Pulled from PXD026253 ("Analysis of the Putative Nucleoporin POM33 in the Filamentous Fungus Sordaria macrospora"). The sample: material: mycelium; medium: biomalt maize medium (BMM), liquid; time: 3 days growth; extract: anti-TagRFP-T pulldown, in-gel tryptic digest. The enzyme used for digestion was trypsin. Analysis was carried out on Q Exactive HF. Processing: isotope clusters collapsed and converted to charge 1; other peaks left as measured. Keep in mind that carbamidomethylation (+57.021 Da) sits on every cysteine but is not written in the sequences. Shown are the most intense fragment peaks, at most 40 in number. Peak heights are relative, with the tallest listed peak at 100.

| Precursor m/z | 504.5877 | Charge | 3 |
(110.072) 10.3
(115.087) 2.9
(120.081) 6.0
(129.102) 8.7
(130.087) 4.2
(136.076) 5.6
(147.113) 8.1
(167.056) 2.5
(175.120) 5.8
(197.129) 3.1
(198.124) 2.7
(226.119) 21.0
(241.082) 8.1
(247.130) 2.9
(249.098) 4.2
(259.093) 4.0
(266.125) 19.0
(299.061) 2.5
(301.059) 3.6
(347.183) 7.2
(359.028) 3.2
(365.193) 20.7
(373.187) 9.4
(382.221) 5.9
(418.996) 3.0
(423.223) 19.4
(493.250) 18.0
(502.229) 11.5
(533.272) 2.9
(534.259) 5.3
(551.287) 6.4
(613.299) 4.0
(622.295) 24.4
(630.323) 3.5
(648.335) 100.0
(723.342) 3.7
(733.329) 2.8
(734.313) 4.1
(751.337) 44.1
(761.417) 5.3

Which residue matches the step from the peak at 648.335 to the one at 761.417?
A gap of 113.082 fits leucine or isoleucine (L/I), residue mass 113.084.

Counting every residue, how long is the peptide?
It contains 12 residues.

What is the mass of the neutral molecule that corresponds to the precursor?
1510.741 Da, the result of (m/z minus 1.00728) times 3.

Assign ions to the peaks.
| m/z | ion |
|---|---|
| 147.113 | y(1) |
| 423.223 | y(3) |
| 551.287 | y(4) |
| 648.335 | y(5) |
| 761.417 | y(6) |
| 266.125 | b(2) |
| 365.193 | b(3) |
| 493.250 | b(4) |
| 247.130 | b(4)²⁺ |
| 622.295 | b(5) |
| 751.337 | b(6) |
| 129.102 | y(1)-H2O |
| 130.087 | y(1)-NH3 |
| 533.272 | y(4)-H2O |
| 534.259 | y(4)-NH3 |
| 630.323 | y(5)-H2O |
| 249.098 | b(2)-NH3 |
| 347.183 | b(3)-H2O |
| 733.329 | b(6)-H2O |
| 734.313 | b(6)-NH3 |
| 723.342 | a(6) |
| 198.124 | internal PQ-CO |
| 226.119 | internal PQ |
| 241.082 | internal EE-H2O |
| 259.093 | internal EE |
| 373.187 | internal PQF |
| 502.229 | internal PQFE |
| 110.072 | imm H |
| 120.081 | imm F |

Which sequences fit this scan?
- HQVQEEIPQFEK - almost certain

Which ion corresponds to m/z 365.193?
It is b(3) at m/z 365.193: the first 3 residues (HQV), charge 1+.

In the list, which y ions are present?
y1, y3, y4, y5 and y6.